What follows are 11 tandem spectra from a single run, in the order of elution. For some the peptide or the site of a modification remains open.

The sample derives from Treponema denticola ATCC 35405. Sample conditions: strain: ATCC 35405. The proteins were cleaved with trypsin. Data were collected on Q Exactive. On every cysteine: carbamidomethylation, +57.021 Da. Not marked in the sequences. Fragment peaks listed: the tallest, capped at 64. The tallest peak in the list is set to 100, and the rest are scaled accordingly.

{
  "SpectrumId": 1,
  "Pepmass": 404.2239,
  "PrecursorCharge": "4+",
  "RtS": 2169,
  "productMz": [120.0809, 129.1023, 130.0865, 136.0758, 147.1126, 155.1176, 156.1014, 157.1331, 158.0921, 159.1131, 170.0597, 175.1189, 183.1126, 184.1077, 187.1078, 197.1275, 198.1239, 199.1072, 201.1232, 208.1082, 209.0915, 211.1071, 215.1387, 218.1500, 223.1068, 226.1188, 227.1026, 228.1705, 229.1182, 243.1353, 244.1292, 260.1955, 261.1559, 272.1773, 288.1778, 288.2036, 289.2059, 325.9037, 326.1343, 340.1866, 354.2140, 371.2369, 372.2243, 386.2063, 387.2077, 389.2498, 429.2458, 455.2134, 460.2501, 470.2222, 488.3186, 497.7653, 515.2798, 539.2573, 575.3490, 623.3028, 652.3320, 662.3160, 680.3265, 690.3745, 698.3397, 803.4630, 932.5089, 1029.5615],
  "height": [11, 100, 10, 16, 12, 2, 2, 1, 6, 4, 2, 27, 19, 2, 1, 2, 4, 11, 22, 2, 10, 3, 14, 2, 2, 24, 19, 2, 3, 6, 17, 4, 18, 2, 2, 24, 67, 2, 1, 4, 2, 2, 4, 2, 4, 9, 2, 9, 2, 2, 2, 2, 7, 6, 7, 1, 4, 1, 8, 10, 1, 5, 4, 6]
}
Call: no reliable match

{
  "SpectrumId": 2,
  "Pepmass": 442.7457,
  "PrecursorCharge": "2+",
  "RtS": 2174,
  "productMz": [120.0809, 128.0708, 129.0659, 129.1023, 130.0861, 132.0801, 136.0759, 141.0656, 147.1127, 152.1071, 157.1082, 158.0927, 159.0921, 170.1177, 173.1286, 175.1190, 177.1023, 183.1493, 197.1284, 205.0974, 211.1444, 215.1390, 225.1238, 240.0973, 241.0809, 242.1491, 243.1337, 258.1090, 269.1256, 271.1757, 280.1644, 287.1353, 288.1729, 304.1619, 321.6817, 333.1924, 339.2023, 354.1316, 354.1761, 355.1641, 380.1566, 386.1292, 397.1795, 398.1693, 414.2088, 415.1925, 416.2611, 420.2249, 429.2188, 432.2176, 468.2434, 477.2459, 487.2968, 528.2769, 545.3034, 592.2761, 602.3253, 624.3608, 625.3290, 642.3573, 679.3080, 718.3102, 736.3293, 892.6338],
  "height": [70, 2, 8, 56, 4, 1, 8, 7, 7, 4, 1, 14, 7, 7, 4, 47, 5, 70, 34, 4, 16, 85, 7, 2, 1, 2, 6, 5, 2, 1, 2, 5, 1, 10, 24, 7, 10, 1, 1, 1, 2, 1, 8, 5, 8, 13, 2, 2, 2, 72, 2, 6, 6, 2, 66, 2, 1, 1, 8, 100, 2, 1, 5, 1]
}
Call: ELPIQER
Match confidence: probable, 90%
Modified residues: none; Chemical formula: C38H65N11O13; Bonds covered: 5 of 6; Source protein: Transcriptional regulator, putative (TDE_2290, Q73KC8); Location: 123-129
Assigned peaks:
157.1082  y1-H2O
158.0927  y1-NH3
175.1190  y1
183.1493  int(LP-CO)
211.1444  int(LP)
215.1390  a2
225.1238  b2-H2O
240.0973  int(QE-H2O)
242.1491  int(IQ)
243.1337  b2
258.1090  int(QE)
287.1353  y2-NH3
304.1619  y2
321.6817  y5++
339.2023  int(PIQ)
414.2088  y3-H2O
415.1925  y3-NH3
432.2176  y3
468.2434  int(PIQE)
528.2769  y4-NH3
545.3034  y4
625.3290  y5-NH3
642.3573  y5

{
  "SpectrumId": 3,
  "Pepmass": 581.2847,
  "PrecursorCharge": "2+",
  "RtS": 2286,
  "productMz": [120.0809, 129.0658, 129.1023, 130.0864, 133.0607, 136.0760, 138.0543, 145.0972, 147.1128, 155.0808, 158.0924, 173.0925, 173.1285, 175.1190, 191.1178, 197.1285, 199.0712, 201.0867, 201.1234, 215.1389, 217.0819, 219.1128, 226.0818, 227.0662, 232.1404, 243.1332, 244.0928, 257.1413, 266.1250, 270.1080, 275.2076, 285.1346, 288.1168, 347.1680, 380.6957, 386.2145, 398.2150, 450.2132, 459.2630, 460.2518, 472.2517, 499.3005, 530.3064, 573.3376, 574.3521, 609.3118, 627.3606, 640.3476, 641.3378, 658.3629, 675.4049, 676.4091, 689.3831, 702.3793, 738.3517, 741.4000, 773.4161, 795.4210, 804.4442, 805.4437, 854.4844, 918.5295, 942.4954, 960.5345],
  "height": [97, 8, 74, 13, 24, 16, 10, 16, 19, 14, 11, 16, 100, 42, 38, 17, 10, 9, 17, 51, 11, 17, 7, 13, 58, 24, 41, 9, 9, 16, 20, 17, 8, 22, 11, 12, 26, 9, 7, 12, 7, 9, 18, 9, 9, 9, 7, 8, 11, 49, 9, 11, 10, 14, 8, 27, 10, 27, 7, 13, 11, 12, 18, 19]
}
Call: unidentified

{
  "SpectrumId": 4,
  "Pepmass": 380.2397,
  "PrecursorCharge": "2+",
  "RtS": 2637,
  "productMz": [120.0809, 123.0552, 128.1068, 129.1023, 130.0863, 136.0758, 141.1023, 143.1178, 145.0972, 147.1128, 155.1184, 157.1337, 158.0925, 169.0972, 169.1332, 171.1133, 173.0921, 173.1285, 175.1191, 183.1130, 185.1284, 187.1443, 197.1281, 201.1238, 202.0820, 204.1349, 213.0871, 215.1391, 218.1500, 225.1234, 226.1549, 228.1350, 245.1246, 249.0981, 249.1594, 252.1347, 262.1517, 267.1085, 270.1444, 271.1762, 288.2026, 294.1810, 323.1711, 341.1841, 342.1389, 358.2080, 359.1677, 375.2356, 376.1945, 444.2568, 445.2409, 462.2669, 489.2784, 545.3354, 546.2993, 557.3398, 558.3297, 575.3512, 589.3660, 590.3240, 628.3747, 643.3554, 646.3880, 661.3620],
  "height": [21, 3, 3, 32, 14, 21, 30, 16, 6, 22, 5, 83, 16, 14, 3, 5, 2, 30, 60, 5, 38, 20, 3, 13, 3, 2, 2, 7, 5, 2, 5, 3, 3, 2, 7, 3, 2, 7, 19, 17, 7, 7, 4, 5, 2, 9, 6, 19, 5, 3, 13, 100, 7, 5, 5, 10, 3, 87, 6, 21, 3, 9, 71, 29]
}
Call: LAISSIR
Match confidence: secure, 98%
Modified residues: none; Chemical formula: C33H62N10O10; Bonds covered: 6 of 6; Source protein: Epimerase/dehydratase, putative (TDE_1439, Q73MR8); Location: 273-279
Assigned peaks:
157.1337  a2
158.0925  y1-NH3
173.1285  int(IS-CO)
175.1191  y1
183.1130  int(IS-H2O)
185.1284  b2
201.1238  int(IS)
271.1762  y2-NH3
288.2026  y2
358.2080  y3-NH3
375.2356  y3
444.2568  y4-H2O
445.2409  y4-NH3
462.2669  y4
557.3398  y5-H2O
558.3297  y5-NH3
575.3512  y5
628.3747  y6-H2O
646.3880  y6

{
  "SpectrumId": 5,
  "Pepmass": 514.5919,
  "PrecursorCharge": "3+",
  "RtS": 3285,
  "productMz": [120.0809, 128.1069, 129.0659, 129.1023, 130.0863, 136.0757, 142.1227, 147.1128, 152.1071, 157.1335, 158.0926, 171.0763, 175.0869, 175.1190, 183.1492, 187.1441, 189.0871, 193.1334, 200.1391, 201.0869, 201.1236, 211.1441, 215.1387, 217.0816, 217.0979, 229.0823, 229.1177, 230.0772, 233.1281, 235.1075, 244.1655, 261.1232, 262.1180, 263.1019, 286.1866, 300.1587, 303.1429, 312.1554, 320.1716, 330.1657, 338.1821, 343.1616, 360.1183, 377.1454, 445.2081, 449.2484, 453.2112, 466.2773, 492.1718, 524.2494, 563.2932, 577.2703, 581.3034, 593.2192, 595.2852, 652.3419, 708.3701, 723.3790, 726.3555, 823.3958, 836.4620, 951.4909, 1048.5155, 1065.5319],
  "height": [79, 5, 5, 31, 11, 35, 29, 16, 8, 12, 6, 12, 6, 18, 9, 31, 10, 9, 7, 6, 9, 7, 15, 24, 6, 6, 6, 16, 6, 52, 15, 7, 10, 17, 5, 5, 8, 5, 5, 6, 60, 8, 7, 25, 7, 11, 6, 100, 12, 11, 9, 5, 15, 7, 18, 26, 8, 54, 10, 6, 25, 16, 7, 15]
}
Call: no confident match

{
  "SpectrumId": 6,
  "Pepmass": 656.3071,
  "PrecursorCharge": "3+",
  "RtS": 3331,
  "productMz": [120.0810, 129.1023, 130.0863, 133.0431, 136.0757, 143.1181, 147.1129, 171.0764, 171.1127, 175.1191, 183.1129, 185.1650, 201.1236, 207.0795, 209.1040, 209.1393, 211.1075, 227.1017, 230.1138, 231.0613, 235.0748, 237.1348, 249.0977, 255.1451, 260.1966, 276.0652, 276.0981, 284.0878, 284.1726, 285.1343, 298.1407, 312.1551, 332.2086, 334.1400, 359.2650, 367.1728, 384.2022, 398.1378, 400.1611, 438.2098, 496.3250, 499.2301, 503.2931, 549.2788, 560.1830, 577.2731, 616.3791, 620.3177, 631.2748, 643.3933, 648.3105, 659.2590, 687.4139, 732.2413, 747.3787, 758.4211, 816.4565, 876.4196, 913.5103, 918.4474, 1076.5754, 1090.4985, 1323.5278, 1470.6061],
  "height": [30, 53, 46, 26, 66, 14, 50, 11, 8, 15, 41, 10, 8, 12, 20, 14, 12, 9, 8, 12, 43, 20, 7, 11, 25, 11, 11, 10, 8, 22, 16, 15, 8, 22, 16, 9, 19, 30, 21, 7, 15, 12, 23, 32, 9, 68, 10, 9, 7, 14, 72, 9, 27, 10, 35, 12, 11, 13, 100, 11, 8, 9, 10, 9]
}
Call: unassigned

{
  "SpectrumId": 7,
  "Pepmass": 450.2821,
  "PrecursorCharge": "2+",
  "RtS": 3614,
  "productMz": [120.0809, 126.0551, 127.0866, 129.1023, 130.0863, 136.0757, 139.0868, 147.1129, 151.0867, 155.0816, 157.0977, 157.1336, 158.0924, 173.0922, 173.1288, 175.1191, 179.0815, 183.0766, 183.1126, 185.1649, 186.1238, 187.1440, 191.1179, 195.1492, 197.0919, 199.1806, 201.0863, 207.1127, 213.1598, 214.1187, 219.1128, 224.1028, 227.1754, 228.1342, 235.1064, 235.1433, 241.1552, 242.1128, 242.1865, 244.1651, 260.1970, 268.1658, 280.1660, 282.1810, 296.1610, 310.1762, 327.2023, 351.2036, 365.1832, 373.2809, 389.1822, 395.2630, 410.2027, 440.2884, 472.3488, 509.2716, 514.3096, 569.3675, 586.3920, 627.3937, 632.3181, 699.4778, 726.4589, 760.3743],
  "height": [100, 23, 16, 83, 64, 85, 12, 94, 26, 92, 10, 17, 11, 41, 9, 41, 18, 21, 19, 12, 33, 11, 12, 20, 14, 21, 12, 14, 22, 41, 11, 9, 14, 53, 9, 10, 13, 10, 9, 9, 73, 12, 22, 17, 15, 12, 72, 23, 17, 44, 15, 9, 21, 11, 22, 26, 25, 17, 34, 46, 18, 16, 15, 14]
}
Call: EALNVLLK
Match confidence: secure, 99%
Modified residues: none; Chemical formula: C41H74N10O12; Bonds covered: 6 of 7; Source protein: TPR domain protein (TDE_1102, Q73NQ0); Location: 237-244
Assigned peaks:
129.1023  y1-H2O
130.0863  y1-NH3
147.1129  y1
173.0922  a2
183.0766  b2-H2O
201.0863  b2
242.1865  y2-H2O
260.1970  y2
296.1610  b3-H2O
327.2023  int(LNV)
373.2809  y3
410.2027  b4-H2O
440.2884  int(LNVL)
472.3488  y4
509.2716  b5-H2O
569.3675  y5-NH3
586.3920  y5
699.4778  y6

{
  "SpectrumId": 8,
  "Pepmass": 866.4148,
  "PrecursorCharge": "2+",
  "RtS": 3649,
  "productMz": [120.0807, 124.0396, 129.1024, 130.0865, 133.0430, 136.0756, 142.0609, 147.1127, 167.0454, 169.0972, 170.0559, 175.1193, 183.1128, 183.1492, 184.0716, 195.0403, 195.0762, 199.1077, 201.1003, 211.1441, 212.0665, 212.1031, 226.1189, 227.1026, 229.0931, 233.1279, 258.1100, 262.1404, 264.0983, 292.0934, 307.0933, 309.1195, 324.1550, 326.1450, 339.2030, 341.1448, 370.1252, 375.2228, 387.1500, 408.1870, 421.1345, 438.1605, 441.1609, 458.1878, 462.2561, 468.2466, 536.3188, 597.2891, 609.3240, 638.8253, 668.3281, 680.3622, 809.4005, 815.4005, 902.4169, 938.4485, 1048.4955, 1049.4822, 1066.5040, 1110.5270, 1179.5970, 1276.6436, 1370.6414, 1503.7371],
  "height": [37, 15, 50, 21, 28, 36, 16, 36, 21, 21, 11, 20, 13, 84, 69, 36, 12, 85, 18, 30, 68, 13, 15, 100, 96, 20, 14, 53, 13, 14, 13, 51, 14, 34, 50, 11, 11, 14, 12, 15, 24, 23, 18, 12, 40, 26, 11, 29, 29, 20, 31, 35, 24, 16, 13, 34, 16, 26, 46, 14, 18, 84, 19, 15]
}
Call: not identified

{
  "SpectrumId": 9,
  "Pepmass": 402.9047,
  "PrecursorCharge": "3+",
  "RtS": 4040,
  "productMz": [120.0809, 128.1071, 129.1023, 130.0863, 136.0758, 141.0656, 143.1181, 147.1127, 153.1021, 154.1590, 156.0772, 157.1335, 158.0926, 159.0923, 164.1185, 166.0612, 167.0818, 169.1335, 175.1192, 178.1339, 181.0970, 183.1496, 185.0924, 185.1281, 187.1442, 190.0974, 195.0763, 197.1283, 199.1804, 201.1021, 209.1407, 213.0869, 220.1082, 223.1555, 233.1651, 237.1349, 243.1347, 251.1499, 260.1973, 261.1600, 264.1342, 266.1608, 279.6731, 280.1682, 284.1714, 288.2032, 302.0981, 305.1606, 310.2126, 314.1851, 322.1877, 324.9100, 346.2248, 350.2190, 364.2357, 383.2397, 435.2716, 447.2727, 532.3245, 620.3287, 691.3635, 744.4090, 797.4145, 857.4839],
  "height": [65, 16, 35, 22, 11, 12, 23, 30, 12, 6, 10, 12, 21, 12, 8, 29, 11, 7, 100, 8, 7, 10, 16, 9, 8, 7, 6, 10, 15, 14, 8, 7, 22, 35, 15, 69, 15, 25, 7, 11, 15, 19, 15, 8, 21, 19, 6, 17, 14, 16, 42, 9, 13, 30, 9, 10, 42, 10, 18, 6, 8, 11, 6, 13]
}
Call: not identified

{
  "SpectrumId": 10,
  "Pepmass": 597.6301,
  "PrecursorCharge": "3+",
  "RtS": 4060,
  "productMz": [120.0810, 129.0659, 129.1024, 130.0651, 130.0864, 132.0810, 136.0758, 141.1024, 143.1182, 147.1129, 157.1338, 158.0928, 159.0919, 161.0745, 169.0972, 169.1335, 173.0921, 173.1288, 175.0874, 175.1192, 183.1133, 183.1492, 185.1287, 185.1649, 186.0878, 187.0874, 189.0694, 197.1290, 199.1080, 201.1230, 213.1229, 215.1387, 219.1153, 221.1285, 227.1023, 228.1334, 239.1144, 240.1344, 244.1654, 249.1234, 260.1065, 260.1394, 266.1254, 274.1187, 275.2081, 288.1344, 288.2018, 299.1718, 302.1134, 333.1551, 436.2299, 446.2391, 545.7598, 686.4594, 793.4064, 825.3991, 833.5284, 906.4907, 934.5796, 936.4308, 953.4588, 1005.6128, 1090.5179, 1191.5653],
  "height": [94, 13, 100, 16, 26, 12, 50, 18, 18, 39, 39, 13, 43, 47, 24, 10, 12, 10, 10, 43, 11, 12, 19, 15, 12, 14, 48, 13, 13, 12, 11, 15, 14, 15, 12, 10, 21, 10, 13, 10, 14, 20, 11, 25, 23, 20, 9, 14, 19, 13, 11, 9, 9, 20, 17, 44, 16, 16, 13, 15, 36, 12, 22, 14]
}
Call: unassigned

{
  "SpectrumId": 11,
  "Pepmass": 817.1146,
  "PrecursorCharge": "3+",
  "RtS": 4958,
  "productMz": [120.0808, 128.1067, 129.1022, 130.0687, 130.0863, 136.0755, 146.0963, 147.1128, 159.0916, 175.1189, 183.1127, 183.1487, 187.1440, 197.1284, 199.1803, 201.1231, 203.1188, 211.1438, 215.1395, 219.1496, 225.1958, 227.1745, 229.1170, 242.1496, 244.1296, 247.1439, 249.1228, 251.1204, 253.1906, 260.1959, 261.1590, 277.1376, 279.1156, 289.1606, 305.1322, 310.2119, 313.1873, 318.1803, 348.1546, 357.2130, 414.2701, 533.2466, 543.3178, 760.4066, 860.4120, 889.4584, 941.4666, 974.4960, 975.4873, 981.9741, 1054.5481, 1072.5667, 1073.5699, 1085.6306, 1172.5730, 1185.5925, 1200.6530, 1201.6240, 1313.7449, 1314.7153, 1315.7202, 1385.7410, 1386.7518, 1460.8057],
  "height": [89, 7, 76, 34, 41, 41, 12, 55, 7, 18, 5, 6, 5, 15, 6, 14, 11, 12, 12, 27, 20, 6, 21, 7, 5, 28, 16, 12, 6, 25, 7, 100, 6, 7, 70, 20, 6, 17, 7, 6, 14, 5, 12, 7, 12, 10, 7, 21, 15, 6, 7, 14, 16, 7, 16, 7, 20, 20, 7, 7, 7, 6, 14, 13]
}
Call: not identified